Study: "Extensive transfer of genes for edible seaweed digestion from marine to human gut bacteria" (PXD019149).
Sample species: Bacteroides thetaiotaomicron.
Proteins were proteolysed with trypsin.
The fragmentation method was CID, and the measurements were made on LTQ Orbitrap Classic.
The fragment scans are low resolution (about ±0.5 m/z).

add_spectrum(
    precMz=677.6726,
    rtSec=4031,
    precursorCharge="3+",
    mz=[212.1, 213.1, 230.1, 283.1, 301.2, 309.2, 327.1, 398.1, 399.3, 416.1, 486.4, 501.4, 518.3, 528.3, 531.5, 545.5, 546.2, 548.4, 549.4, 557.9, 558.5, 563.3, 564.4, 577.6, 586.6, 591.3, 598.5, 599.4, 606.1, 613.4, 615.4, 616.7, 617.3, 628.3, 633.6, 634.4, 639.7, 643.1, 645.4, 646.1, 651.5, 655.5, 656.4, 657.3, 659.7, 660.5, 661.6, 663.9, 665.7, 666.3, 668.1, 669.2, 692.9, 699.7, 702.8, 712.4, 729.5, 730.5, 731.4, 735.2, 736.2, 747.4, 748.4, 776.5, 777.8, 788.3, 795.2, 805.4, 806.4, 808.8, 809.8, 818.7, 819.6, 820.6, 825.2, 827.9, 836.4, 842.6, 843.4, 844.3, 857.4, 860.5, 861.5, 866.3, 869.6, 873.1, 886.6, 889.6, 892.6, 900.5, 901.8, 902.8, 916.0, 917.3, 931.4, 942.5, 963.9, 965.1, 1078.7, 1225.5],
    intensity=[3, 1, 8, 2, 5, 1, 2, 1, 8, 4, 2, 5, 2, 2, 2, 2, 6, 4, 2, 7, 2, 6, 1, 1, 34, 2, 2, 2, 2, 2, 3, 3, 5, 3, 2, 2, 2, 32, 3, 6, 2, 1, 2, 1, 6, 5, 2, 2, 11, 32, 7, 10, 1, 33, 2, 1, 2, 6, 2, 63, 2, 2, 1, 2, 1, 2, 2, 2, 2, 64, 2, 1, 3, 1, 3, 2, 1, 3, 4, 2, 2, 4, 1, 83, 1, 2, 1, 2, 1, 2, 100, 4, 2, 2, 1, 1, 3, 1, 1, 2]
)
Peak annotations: 212.1 is b2-H2O, 230.1 is b2, 301.2 is b3, 399.3 is b4-NH3, 416.1 is b4, 501.4 is y8(2+), 546.2 is b5-NH3, 557.9 is y9(2+), 563.3 is b5, 564.4 is b5 isotope, 586.6 is y10(2+), 615.4 is y5, 617.3 is b6-NH3, 643.1 is y11(2+), 699.7 is y12(2+), 730.5 is y6, 731.4 is y6 isotope, 735.2 is y13(2+), 808.8 is y14(2+), 843.4 is b8-NH3, 844.3 is b8-NH3 isotope, 860.5 is b8, 861.5 is b8 isotope, 866.3 is y15(2+), 901.8 is y16(2+)
Proposed sequence: DNADFALIGIDRDEPLEK [99%]
Molecular formula: C88H139N23O32 | Share of listed intensity explained: 70% | Cleavages seen: 11 of 17 | Measured neutral mass: 2029.996 Da | Order not fixed by the main ion series: D1-N2, D11-R12, E14-K18